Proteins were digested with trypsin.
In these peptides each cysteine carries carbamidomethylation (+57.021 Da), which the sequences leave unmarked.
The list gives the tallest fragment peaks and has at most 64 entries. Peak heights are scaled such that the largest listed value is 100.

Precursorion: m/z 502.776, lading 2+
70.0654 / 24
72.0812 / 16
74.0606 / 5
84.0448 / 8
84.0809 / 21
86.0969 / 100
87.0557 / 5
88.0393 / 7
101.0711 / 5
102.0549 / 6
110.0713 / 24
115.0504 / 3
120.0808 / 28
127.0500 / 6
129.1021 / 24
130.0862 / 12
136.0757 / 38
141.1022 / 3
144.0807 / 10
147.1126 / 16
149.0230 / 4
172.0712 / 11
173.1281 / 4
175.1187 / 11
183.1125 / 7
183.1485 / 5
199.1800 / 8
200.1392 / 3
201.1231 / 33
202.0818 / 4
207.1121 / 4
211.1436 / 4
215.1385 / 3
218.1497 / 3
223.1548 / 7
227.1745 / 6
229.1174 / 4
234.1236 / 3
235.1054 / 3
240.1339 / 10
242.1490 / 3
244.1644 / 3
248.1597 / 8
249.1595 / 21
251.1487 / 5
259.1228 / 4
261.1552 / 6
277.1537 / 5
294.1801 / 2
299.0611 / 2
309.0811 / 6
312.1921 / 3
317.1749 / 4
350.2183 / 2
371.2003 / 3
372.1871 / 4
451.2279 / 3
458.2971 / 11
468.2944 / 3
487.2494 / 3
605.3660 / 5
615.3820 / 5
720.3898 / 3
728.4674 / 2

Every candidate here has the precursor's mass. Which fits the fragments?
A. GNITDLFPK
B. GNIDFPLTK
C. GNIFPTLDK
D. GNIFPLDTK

B

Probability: 0.99
Peak identities:
- 147.1126: y1 +K
- 248.1597: y2 +T
- 458.2971: y4 +PL
- 605.3660: y5 +F
- 720.3898: y6 +D
- 172.0712: b2 +GN
- 129.1021: y1-H2O
- 130.0862: y1-NH3
- 294.1801: y5-H2O++
- 312.1921: internal-PLT
- 70.0654: imm. P
- 74.0606: imm. T
- 84.0809: imm. K-NH3
- 86.0969: imm. L/I
- 87.0557: imm. N
- 88.0393: imm. D
- 120.0808: imm. F